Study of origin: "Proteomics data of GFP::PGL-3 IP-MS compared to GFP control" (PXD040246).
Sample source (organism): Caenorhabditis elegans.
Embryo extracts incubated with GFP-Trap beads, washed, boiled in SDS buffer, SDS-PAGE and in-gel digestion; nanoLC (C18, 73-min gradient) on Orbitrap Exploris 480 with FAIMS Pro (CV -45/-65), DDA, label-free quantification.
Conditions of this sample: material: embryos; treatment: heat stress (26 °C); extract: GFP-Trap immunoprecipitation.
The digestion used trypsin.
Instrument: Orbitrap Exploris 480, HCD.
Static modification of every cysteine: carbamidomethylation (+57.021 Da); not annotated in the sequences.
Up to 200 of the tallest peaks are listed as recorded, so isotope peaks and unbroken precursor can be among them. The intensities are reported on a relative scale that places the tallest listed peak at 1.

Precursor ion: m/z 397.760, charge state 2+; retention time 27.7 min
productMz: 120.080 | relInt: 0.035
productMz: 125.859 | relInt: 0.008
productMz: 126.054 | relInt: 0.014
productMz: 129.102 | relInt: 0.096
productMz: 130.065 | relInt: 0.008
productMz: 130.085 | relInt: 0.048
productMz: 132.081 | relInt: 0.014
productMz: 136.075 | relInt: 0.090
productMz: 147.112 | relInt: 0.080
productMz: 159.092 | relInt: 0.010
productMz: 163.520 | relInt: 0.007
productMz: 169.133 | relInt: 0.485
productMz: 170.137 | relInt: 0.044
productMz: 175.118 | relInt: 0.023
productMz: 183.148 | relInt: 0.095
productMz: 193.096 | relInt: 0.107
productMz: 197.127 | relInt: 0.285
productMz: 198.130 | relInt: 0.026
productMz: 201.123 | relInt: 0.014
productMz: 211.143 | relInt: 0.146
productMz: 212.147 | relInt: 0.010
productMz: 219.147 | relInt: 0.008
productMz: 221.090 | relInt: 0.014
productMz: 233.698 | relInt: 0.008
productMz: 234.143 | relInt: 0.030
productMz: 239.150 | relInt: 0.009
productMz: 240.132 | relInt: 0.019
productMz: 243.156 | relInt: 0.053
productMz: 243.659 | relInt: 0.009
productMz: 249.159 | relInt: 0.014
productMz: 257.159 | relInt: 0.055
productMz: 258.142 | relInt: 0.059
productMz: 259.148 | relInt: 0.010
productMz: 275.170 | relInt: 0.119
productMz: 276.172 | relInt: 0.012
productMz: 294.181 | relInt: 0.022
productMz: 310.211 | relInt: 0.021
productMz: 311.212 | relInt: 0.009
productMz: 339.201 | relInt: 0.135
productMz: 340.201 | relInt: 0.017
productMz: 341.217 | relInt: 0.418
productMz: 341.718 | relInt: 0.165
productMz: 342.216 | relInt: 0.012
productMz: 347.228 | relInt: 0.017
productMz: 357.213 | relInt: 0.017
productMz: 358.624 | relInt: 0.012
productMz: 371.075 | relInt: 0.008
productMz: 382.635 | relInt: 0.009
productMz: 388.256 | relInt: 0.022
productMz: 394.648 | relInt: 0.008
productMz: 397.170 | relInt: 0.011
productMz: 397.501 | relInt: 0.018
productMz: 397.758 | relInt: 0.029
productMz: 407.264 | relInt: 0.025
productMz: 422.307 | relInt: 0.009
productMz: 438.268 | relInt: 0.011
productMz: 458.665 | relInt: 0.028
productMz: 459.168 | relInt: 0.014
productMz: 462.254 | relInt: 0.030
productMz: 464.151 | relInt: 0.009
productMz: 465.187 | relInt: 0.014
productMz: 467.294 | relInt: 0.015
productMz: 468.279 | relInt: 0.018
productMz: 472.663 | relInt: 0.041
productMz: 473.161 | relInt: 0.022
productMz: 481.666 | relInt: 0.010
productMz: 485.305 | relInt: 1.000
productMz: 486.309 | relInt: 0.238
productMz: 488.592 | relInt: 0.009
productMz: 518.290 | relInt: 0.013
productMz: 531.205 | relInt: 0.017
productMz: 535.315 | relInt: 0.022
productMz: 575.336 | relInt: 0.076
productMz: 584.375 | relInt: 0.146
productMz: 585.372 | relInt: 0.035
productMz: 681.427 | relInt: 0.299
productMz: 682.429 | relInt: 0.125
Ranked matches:
  IPVPIQK - 0.99
Formula: C38H67N9O9 | Calculated mass: 793.5062 Da | Matched intensity: 83% | Bond coverage: 6 of 6 | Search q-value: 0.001 | Source protein: Pre-mRNA-splicing factor 38 (CELE_Y108G3AL.2, Q95Y35) | Position in protein: 229-235
Assignments: y1-H2O 129.102 | y1-NH3 130.085 | y1 147.112 | internal PV-CO 169.133 | internal PV-CO M+1 170.137 | a2 183.148 | internal PV 197.127 | internal PV M+1 198.130 | b2 211.143 | b2 M+1 212.147 | y4(2+) 243.156 | y4(2+) M+1 243.659 | y2-H2O 257.159 | y2-NH3 258.142 | y2-NH3 M+1 259.148 | y2 275.170 | y2 M+1 276.172 | internal PVP 294.181 | b3 310.211 | b3 M+1 311.212 | internal PIQ 339.201 | y6(2+) 341.217 | y6(2+) M+1 341.718 | y6(2+) M+2 342.216 | y3 388.256 | precursor(2+) 397.758 | b4 407.264 | internal VPIQ 438.268 | y4-H2O 467.294 | y4-NH3 468.279 | y4 485.305 | y4 M+1 486.309 | y5 584.375 | y6 681.427 | y6 M+1 682.429